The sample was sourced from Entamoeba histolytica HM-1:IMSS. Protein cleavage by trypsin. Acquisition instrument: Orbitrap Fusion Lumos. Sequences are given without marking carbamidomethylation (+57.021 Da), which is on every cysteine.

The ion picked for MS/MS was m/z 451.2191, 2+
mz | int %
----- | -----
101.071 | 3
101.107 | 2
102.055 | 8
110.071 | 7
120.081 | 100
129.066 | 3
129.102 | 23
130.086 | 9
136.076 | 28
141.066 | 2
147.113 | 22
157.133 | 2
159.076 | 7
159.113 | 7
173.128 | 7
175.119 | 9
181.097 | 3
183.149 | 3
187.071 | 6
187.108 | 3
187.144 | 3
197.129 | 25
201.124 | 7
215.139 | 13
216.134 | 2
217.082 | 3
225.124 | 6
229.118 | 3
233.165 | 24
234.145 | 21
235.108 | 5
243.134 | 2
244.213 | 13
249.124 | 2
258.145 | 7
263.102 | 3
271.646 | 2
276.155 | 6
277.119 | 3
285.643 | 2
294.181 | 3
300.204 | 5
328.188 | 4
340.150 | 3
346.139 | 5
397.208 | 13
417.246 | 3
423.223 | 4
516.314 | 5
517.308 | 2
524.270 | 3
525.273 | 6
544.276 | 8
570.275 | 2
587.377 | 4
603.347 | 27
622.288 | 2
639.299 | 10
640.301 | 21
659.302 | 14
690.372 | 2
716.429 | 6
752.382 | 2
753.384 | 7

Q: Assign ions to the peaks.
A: 147.113 [y_1], 234.145 [y_2], 397.208 [y_3], 544.276 [y_4], 659.302 [y_5], 243.134 [b_2], 129.102 [y_1-H2O], 130.086 [y_1-NH3], 216.134 [y_2-H2O], 225.124 [b_2-H2O], 340.150 [b_3-H2O], 102.055 [a_1], 215.139 [a_2], 201.124 [int. LD-CO], 229.118 [int. LD], 235.108 [int. DF-CO], 263.102 [int. DF], 101.107 [imm(K)], 120.081 [imm(F)], 136.076 [imm(Y)]

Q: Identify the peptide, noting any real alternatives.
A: ELDFYSK (very strong, 99%)

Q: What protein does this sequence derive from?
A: 40S ribosomal protein S8 (EHI_009870, C4M0Q2), residues 224 to 230; it is shared, with other genes numbering 2.

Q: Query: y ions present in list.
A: y1, y2, y3, y4 and y5.

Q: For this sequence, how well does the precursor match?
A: Referenced to the computed m/z of 451.2187, the error is +0.8 ppm.

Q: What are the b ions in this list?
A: b2.